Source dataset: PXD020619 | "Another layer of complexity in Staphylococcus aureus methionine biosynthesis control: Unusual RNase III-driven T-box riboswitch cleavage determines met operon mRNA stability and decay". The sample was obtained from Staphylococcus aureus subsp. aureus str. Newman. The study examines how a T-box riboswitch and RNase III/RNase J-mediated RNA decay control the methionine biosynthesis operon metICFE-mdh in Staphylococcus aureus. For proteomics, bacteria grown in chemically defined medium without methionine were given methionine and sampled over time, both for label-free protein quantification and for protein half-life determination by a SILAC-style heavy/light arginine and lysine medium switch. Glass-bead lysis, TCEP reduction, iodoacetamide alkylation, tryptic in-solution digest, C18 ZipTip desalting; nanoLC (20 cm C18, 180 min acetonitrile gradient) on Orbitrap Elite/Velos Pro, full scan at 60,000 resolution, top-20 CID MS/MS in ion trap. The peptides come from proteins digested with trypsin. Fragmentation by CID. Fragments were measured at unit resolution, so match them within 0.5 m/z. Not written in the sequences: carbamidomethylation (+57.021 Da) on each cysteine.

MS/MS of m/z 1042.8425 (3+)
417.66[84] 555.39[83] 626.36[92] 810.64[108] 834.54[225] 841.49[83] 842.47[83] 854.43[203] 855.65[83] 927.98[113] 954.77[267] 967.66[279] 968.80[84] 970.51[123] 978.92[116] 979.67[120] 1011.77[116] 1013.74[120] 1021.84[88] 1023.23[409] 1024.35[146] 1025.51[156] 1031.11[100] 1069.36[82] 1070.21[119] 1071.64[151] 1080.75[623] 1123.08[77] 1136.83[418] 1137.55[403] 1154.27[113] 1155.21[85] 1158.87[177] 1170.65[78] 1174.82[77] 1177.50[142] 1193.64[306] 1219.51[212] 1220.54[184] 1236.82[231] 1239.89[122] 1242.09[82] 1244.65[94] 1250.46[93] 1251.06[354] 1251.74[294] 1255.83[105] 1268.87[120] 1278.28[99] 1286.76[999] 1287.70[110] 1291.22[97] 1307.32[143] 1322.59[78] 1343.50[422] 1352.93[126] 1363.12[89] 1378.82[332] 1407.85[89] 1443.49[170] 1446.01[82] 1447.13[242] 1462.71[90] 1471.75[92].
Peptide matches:
  AAVEAIADLIDSSELNEDYCIPGPFDK[+8.0142]R[+10.0083], probable
Modifications: a heavy SILAC label on K27 and a heavy SILAC label on R28; Formula: C123[13C]12H210N28[15N]6O48S; Theoretical neutral mass: 3125.4982 Da; Mass error: +2.4 ppm; Share of listed intensity explained: 47%; Source protein: NADP-dependent malic enzyme, malate dehydrogenase (maeB, A0A0H3K8Z1); Residues: 343-370; Neutral mass: 3125.506 Da; Residues whose order the peaks leave open: A1-V3, S13-I21, P22-K27
Ions assigned: b6+ = 555.39, b7+ = 626.36, y7+ = 834.54, b9+ = 854.43, b10+ = 967.66, b10+ 13C = 968.80, y16++ = 979.67, y17++ = 1023.23, y18++ = 1080.75, y19++ = 1136.83, y20++ = 1193.64, y21++ = 1251.06, y22++ = 1286.76, y23++ = 1343.50, y24++ = 1378.82, y25++ = 1443.49, b27-H2O++ = 1462.71, b27++ = 1471.75